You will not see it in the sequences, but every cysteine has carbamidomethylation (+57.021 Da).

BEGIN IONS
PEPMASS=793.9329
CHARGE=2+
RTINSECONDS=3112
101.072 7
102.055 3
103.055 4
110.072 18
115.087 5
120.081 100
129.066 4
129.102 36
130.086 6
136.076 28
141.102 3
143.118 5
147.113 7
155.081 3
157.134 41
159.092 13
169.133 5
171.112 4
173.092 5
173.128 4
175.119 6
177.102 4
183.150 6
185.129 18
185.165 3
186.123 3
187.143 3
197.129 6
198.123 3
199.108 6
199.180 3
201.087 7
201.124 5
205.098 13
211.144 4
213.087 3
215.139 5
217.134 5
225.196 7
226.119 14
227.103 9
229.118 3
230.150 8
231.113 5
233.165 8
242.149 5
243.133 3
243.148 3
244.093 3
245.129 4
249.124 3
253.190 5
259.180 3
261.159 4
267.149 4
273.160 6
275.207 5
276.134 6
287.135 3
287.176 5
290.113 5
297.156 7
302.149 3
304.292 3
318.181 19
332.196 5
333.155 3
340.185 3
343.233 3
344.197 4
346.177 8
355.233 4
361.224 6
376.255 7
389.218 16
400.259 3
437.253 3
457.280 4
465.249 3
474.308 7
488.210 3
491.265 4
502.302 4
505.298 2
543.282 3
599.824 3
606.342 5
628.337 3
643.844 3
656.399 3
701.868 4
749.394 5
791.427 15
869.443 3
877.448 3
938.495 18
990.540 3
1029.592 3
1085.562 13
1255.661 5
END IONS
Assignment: ALFGLFFGQTETKK (prob. 0.99)
PTMs: none
Elemental formula: C76H115N17O20
Precursor error: +0.5 ppm
Backbone bonds with an ion: 11 of 13
Observed mass: 1585.851 Da
Order not shown by the fragments: A1-L2, G8-Q9
Fragment annotation: 147.113 y1 | 275.207 y2 | 376.255 y3 | 505.298 y4 | 606.342 y5 | 791.427 y7 | 938.495 y8 | 1085.562 y9 | 543.282 y9^2+ | 599.824 y10^2+ | 1255.661 y11 | 628.337 y11^2+ | 701.868 y12^2+ | 185.129 b2 | 332.196 b3 | 389.218 b4 | 502.302 b5 | 129.102 y1-18 | 130.086 y1-17 | 157.134 a2 | 361.224 a4 | 474.308 a5 | 287.135 GQT internal | 318.181 LFG internal | 333.155 FGQ internal | 465.249 FGLF internal | 101.072 Imm-Q | 102.055 Imm-E | 120.081 Imm-F

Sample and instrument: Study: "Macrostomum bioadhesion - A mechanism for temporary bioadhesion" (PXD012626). Origin (species): Macrostomum lignano. Sample conditions: strain: DV1. The protease used was trypsin. Mass spectrometer: Q Exactive. Fragmentation method: HCD.